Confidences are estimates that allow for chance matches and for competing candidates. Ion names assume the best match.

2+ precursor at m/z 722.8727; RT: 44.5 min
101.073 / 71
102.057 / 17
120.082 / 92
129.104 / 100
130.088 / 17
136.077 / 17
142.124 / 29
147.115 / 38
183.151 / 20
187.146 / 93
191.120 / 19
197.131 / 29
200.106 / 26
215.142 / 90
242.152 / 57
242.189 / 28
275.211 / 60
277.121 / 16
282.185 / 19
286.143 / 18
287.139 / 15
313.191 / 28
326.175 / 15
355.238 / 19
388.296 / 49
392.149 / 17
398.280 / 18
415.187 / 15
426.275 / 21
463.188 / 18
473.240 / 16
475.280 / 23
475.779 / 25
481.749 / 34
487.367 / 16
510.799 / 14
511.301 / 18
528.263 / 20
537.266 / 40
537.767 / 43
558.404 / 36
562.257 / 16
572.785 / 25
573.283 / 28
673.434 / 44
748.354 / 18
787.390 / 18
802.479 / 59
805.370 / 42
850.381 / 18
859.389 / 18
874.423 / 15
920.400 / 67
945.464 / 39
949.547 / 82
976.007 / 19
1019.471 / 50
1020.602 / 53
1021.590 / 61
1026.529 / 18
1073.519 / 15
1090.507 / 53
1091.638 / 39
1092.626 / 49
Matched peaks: 101.073: a2, 102.057: imm. E, 242.152: b3, 355.238: b4, 398.280: a5, 426.275: b5, 748.354: y7, 805.370: y8, 920.400: y9, 1019.471: y10, 1090.507: y11
Best hit: AGILAVDGGQMEGAR [0.90]
PTMs: none | Chemical formula: C59H101N19O21S | Theoretical neutral mass: 1443.7140 Da | Mass error: +11.6 ppm | Matched intensity: 20% | Protein match: Amino acid ABC transporter permease (KIJ07_01270, A0ABS7V121) | Location: 104-118 | Measured neutral mass: 1443.731 Da | Residues whose order the peaks leave open: A1-I3, G9-R15
Apparently also in the isolation window: LTEDKAESAQAAFEDAVIKK, charge 3, m/z 722.05; its peaks: 147.115: y1, 215.142: b2, 275.211: y2, 388.296: y3, 487.367: y4, 558.404: y5, 673.434: y6, 787.390: b7, 802.479: y7, 874.423: b8, 945.464: b9, 949.547: y8, 1073.519: b10

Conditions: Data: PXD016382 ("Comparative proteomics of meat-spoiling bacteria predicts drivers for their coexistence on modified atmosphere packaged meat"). Sample details: material: bacterial cells; medium: meat simulation medium; time: exponential growth phase. Protein cleavage by trypsin. Instrument: Q Exactive HF-X, HCD.